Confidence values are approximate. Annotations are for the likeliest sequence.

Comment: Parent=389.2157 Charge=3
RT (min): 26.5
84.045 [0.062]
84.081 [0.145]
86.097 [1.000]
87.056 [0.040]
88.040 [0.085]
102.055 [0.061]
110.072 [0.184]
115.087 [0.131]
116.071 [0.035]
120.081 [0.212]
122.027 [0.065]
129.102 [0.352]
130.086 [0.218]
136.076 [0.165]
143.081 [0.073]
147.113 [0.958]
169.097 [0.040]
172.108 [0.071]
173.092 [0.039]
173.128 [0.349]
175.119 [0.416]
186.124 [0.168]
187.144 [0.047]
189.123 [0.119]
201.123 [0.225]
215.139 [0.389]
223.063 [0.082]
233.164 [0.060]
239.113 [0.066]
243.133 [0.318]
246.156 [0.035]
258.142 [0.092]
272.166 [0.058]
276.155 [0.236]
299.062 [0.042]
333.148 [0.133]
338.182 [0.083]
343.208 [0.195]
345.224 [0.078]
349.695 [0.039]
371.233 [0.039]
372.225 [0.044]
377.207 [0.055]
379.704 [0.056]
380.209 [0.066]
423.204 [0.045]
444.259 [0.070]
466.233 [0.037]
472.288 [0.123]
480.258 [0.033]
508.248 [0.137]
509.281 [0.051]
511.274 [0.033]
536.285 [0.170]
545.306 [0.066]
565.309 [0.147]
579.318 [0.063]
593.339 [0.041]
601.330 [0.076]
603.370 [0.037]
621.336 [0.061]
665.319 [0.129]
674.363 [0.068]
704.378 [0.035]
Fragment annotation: 175.119 (y1 +R); 246.156 (y2 +A); 343.208 (y3 +P); 172.108 (y3++); 444.259 (y4 +T); 545.306 (y5 +T); 508.248 (b4); 621.336 (b5 +L); 704.378 (b6-H2O); 480.258 (a4); 593.339 (a5); 86.097 (immonium L/I); 136.076 (immonium Y)
Candidate peptides:
1. RTYSLTTPAR: 0.99
Chemical formula: C50H84N16O16 | Theoretical neutral mass: 1164.6251 Da | Mass error: +0.1 ppm | Matched intensity: 26% | Observed mass: 1164.625 Da | Stretches of unproven order: R1-S4

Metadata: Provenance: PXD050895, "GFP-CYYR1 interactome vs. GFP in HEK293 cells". Material from Homo sapiens was analysed. Sample conditions: strain: HEK293; material: cell lysate; extract: GFP-Trap affinity pull-down. Digested with trypsin. Setup: Q Exactive HF-X, HCD.